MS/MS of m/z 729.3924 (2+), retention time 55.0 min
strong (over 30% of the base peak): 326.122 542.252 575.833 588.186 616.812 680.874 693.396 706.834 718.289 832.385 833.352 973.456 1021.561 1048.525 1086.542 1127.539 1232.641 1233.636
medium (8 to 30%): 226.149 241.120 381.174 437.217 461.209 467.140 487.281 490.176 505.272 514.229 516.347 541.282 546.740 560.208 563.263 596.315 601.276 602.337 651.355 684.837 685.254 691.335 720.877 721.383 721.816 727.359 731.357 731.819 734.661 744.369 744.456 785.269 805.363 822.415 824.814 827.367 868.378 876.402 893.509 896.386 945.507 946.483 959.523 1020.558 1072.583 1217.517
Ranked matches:
1. PKPDYNDLLAAIK: tentative
Measured neutral mass: 1456.770 Da
Peak annotations: 680.874: y12++, 720.877: precursor-NH3++, 721.383: precursor-NH3++ iso1, 1020.558: y9, 1232.641: y11, 1233.636: y11 iso1

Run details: Experimental condition: organism: Macaca fascicularis; material: sperm. Digestion of the proteins employed trypsin. The data come from timsTOF Pro.